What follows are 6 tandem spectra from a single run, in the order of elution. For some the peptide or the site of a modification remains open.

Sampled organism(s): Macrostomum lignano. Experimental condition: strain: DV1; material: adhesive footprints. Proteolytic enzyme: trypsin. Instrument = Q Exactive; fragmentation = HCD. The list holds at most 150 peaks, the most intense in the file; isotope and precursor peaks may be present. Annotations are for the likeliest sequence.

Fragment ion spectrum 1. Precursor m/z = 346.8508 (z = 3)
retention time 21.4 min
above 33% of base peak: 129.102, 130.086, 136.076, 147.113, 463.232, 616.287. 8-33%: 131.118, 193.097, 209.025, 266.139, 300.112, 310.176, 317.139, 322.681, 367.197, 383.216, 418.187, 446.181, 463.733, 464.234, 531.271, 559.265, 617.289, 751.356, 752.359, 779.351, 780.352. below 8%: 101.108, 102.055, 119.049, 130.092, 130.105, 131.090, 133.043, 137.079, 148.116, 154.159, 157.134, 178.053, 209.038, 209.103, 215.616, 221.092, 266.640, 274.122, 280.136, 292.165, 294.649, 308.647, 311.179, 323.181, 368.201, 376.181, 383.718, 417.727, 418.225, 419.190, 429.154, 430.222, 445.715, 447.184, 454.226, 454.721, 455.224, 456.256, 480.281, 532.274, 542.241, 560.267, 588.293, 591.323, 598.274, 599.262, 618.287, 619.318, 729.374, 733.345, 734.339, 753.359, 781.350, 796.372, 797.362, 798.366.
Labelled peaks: 136.076 [immonium Y]; 129.102 [y1-H2O]; 130.086 [y1-NH3]; 147.113 [y1]; 463.232 [y7 2+]; 463.733 [y7 2+ M+1]; 367.197 [y3]; 310.176 [y2]; 193.097 [GY-CO internal]; 559.265 [b4]; 531.271 [a4]; 446.181 [C(cam)RE internal]; 464.234 [y7 2+ M+2]; 317.139 [C(cam)R internal]; 383.216 [y6 2+]; 137.079 [immonium Y M+1]; 454.721 [y7-NH3 2+]; 480.281 [y4]; 454.226 [y7-H2O 2+]; 131.090 [y1-NH3 M+1]; 383.718 [y6 2+ M+1]; 133.043 [immonium C(cam)]; 130.105 [y1-H2O M+1]; 729.374 [b6]; 456.256 [RELG internal]; 430.222 [b3]; 560.267 [b4 M+1]; 280.136 [b4 2+]; 447.184 [C(cam)RE internal M+1]; 532.274 [a4 M+1]; 292.165 [y2-H2O]; 368.201 [y3 M+1]; 148.116 [y1 M+1]; 542.241 [b4-NH3]; 102.055 [immonium E]; 311.179 [y2 M+1]; 455.224 [y7-NH3 2+ M+1]; 101.108 [immonium K]; 221.092 [GY internal]; 274.122 [b2]; 215.616 [b3 2+]
Proposed peptide: LC(cam)RELGYK
Estimated confidence: firm, 99%
Explained intensity: 70% | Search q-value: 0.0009 | Neutral mass: 1037.531 Da

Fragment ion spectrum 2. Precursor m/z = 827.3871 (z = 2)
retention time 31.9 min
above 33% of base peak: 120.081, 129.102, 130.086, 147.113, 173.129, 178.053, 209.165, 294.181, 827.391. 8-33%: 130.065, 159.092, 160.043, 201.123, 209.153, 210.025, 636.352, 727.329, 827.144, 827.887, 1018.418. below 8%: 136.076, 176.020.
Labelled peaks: 173.129 [a2]; 294.181 [y2]; 129.102 [y1-H2O]; 120.081 [immonium F]; 827.391 [precursor 2+]; 147.113 [y1]; 130.086 [y1-NH3]; 201.123 [b2]; 827.887 [precursor 2+ M+1]; 727.329 [y12 2+]; 159.092 [immonium W]; 1018.418 [b9]; 636.352 [y5]
Proposed peptide: TVSC(cam)DSRPDGWVFK
Estimated confidence: good, 90%
Explained intensity: 73% | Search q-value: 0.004 | Neutral mass: 1652.760 Da

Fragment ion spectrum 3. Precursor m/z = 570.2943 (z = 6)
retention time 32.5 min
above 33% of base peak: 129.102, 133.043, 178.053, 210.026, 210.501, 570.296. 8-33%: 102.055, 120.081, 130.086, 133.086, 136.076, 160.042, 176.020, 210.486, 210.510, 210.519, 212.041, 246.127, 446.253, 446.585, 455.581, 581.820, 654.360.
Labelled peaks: none made
Proposed peptide: not identified
Neutral mass: 3415.722 Da

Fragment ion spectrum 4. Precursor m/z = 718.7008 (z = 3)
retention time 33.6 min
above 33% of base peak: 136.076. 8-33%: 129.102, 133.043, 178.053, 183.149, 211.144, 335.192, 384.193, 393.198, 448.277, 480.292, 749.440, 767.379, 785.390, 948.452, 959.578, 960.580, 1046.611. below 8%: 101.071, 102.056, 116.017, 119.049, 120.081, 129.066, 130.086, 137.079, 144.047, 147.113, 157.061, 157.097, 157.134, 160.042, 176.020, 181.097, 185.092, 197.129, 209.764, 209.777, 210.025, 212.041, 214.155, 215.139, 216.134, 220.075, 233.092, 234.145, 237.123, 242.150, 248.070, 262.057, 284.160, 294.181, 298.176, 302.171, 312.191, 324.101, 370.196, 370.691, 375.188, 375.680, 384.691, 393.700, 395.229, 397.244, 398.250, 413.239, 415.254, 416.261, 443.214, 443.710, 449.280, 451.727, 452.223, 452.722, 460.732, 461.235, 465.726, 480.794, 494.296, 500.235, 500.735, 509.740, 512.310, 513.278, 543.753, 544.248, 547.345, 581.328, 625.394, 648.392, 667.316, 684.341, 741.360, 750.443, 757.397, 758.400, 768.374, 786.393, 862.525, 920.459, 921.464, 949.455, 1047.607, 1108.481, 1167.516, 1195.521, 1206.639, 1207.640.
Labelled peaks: 136.076 [immonium Y]; 133.043 [immonium C(cam)]; 183.149 [PI-CO internal]; 749.440 [y7]; 959.578 [y9]; 335.192 [y3]; 448.277 [y4]; 480.292 [y9 2+]; 384.193 [b7-NH3 2+]; 767.379 [b7-NH3]; 960.580 [y9 M+1]; 129.102 [y1-H2O]; 211.144 [PI internal]; 1046.611 [y10]; 234.145 [y2]; 648.392 [y6]; 137.079 [immonium Y M+1]; 147.113 [y1]; 384.691 [b7-NH3 2+ M+1]; 862.525 [y8]; 185.092 [SP internal]; 1206.639 [y11]; 312.191 [PIT internal]; 284.160 [TTV-H2O internal]; 750.443 [y7 M+1]; 398.250 [b3]; 220.075 [C(cam)S-CO internal]; 1047.607 [y10 M+1]; 157.097 [SP-CO internal]; 547.345 [y5]; 512.310 [PITTV internal]; 130.086 [y1-NH3]; 413.239 [PITT internal]; 480.794 [y9 2+ M+1]; 294.181 [PIT-H2O internal]; 415.254 [ITTV internal]; 248.070 [C(cam)S internal]; 214.155 [a2]; 302.171 [TTV internal]; 1207.640 [y11 M+1]; 465.726 [b8-NH3 2+]; 215.139 [IT internal]; 298.176 [SPI internal]; 197.129 [IT-H2O internal]; 449.280 [y4 M+1]; 625.394 [PITTVI internal]; 216.134 [y2-H2O]; 101.071 [a1]; 242.150 [b2]; 324.101 [YC(cam) internal]
Proposed peptide: QLRNGNTYC(cam)SPITTVITSK isolated at M+1
Estimated confidence: good, 90%
Explained intensity: 64% | Neutral mass: 2153.081 Da (M+1 peak)

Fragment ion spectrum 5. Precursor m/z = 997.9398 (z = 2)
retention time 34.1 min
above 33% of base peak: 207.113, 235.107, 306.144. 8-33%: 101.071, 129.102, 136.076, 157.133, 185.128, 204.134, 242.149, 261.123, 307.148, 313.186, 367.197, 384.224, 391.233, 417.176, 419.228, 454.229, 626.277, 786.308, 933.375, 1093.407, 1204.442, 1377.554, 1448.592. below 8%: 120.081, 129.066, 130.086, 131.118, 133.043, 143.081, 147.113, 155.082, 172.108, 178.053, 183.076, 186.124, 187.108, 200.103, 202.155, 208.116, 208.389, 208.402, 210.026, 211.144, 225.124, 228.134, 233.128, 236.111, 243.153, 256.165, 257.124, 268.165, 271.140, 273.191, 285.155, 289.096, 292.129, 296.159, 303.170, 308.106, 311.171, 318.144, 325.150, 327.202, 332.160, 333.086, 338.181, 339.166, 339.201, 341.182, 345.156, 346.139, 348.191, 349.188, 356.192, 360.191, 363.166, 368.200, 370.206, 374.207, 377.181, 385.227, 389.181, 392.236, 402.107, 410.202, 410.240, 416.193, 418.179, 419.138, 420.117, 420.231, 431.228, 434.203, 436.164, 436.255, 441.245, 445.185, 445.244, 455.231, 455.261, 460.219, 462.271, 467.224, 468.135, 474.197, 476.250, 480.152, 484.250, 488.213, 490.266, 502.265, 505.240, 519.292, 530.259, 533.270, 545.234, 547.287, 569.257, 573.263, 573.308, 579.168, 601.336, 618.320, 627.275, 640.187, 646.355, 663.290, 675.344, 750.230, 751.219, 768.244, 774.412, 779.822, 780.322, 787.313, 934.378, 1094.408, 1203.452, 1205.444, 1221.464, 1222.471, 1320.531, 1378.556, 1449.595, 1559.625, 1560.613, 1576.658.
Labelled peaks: 306.144 [b3]; 235.107 [b2]; 207.113 [a2]; 136.076 [immonium Y]; 204.134 [y2]; 454.229 [y4]; 242.149 [LQ internal]; 626.277 [y6]; 313.186 [ALQ internal]; 391.233 [a4]; 157.133 [AL-CO internal]; 786.308 [y7]; 1377.554 [y12]; 419.228 [b4]; 1093.407 [y9]; 933.375 [y8]; 1448.592 [y13]; 129.102 [y1-H2O]; 185.128 [AL internal]; 101.071 [immonium Q]; 367.197 [y3]; 307.148 [b3 M+1]; 384.224 [AALQ internal]; 1204.442 [y10-NH3]; 547.287 [b5]; 1221.464 [y10]; 200.103 [QA internal]; 256.165 [AAL internal]; 1378.556 [y12 M+1]; 147.113 [y1]; 236.111 [b2 M+1]; 569.257 [y5]; 1449.595 [y13 M+1]; 356.192 [QAGV internal]; 333.086 [C(cam)GD internal]; 130.086 [y1-NH3]; 1094.408 [y9 M+1]; 228.134 [VQ internal]; 308.106 [C(cam)F internal]; 186.124 [y2-H2O]; 1559.625 [y14-NH3]; 787.313 [y7 M+1]; 779.822 [y14-H2O 2+]; 1320.531 [y11]; 1205.444 [y10-NH3 M+1]; 257.124 [QAG internal]; 519.292 [a5]; 618.320 [b6]; 436.164 [QC(cam)F internal]; 530.259 [b5-NH3]; 1222.471 [y10 M+1]; 208.116 [a2 M+1]; 480.152 [FC(cam)GD internal]; 934.378 [y8 M+1]; 172.108 [QA-CO internal]; 455.231 [y4 M+1]; 289.096 [QC(cam) internal]; 627.275 [y6 M+1]; 370.206 [LQAG internal]; 120.081 [immonium F]; 468.135 [C(cam)FC(cam) internal]; 1203.452 [y10-H2O]; 1576.658 [y14]; 133.043 [immonium C(cam)]; 392.236 [a4 M+1]; 675.344 [b7]; 285.155 [GVQ internal]; 420.231 [b4 M+1]; 129.066 [AG internal]; 420.117 [C(cam)GDS internal]; 774.412 [b8]; 368.200 [y3 M+1]; 243.153 [LQ internal M+1]; 349.188 [y3-H2O]; 445.185 [GVQC(cam) internal]; 385.227 [AALQ internal M+1]; 780.322 [y14-H2O 2+ M+1]; 187.108 [y2-NH3]; 143.081 [AA internal]
Proposed peptide: YAALQAGVQC(cam)FC(cam)GDSYGK
Estimated confidence: firm, 99%
Explained intensity: 77% | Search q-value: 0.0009 | Neutral mass: 1993.865 Da

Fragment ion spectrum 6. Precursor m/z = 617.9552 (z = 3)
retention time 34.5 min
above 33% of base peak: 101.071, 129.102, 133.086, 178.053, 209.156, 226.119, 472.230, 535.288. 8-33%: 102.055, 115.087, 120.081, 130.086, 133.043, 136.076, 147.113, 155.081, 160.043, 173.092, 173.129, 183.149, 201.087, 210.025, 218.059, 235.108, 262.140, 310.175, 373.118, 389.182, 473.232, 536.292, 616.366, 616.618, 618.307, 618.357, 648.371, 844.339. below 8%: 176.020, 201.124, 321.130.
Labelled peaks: 535.288 [y4]; 472.230 [b3]; 129.102 [y1-H2O]; 101.071 [immonium Q]; 310.175 [y2]; 133.043 [immonium C(cam)]; 102.055 [immonium E]; 136.076 [immonium Y]; 536.292 [y4 M+1]; 147.113 [y1]; 130.086 [y1-NH3]; 373.118 [PC(cam)D internal]; 389.182 [PQY internal]; 648.371 [y5]; 844.339 [b6]; 473.232 [b3 M+1]
Proposed peptide: RWEPC(cam)DC(cam)SLIPQYK
Estimated confidence: good, 90%
Explained intensity: 48% | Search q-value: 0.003 | Neutral mass: 1850.844 Da